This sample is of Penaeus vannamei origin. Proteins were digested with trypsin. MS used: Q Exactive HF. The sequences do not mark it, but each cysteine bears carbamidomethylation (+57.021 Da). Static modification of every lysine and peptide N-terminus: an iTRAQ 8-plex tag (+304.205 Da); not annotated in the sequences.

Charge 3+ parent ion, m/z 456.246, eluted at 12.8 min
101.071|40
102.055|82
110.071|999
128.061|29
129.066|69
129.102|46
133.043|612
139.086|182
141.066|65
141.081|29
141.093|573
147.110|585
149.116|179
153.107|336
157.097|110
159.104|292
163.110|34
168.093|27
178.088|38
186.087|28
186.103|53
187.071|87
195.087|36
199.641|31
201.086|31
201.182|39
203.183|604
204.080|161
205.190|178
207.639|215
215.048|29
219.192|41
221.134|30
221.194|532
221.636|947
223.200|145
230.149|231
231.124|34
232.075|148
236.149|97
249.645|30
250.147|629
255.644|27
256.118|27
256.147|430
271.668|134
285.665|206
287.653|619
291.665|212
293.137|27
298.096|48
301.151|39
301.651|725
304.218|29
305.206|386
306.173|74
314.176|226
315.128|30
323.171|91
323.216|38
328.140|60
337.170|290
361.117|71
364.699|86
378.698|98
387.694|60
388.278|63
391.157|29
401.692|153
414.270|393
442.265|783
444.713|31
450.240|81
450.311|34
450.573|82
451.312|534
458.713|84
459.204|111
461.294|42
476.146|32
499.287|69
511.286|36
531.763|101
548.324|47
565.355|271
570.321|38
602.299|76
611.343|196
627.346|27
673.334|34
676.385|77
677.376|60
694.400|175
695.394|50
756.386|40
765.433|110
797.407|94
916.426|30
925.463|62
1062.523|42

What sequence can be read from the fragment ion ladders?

The precursor sits at m/z 456.246 with charge 3+, so the neutral mass is 1365.716 Da.

y-ion series, C-terminus onward, starting at 19.018 (water plus a proton):
y1 451.312: +432.294 = K(+304.21)
y2 611.343: +160.031 = C(+57.02)
y? 797.407: +186.064 = possibly W, or A + D, or E + G
y? 925.463: +128.056 = possibly Q, or A + G
Delta (MH+ - last y): 441.26 = H with the terminal +304.21

b ladder from the N-terminus, baseline proton = 1.007:
b1 442.265: +441.258 = H with the terminal +304.21
b2 499.287: +57.022 = G
b3 570.321: +71.034 = A
b4 627.346: +57.025 = G
b5 756.386: +129.040 = E
b6 916.426: +160.040 = C(+57.02)
Going from the last b ion to the whole peptide (MH+ minus water): 432.29 = K(+304.21)

The assignment is HGAGECK, and calculation gives its mass as 1365.728 Da.

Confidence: fairly high
Fragment matches: 451.312 is y1, 611.343 is y2, 306.173 is y2++, 797.407 is y4, 925.463 is y6, 442.265 is b1, 221.636 is b1++, 499.287 is b2, 250.147 is b2++, 570.321 is b3, 285.665 is b3++, 627.346 is b4, 314.176 is b4++, 756.386 is b5, 378.698 is b5++, 916.426 is b6, 458.713 is b6++, 414.270 is a1, 450.240 is precursor-H2O+++, 450.573 is precursor-NH3+++, 315.128 is internal-GAGE, 102.055 is E immonium, 110.071 is H immonium, 133.043 is C(cam) immonium